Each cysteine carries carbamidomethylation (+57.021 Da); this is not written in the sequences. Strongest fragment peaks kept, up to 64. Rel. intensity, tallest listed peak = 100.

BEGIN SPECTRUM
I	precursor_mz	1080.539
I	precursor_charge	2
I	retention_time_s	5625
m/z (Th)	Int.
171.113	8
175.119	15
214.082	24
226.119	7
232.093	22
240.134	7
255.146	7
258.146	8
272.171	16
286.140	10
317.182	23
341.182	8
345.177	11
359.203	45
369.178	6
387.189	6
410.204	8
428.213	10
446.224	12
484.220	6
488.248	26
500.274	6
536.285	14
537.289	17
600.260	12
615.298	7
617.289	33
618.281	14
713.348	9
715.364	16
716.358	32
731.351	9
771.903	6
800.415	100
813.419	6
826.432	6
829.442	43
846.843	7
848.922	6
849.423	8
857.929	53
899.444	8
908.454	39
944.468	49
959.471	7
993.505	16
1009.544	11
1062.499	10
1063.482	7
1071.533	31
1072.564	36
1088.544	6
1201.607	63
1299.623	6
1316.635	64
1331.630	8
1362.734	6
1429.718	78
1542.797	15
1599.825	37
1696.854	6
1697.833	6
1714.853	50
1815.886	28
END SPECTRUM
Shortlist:
* SSGLTN[Deamidated]GILDEKDIVEESPR: very high, 99%
PTMs: deamidation on N6
Molecular formula: C90H150N24O37
Calculated monoisotopic mass: 2159.0594 Da
Intensity explained: 88%
Protein: Guanine nucleotide-binding protein-like 3 (Gnl3, Q8CI11)
Residues the ladder does not order: none
Explained peaks: GL internal = 171.11, y1 = 175.12, b3-H2O = 214.08, b3 = 232.09, EK-H2O internal = 240.13, y2-NH3 = 255.15, EK internal = 258.15, y2 = 272.17, N[Deamidated]GI internal = 286.14, a4 = 317.18, b4 = 345.18, y3 = 359.20, GLTN[Deamidated] internal = 387.19, b5-H2O = 428.21, b5 = 446.22, y4 = 488.25, b7-H2O = 600.26, y5 = 617.29, b8-H2O = 713.35, y12 2+ = 715.36, y6 = 716.36, b8 = 731.35, y13 2+ = 771.90, y14 2+ = 800.42, b9-H2O = 826.43, y7 = 829.44, y15-H2O 2+ = 848.92, y15-NH3 2+ = 849.42, y15 2+ = 857.93, y16-H2O 2+ = 899.44, y16 2+ = 908.45, y8 = 944.47, b10 = 959.47, y18 2+ = 993.51, precursor-H2O 2+ = 1071.53, y9 = 1072.56, y10 = 1201.61, y11 = 1316.64, b13 = 1331.63, y12 = 1429.72, y13 = 1542.80, y14 = 1599.83, y15-H2O = 1696.85, y15-NH3 = 1697.83, y15 = 1714.85, y16 = 1815.89

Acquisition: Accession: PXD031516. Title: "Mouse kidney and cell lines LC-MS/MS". The analysed material came from Mus musculus. Conditions of this sample: genotype: wild type. The proteins had been digested by trypsin. Tandem mass spectra were obtained by HCD.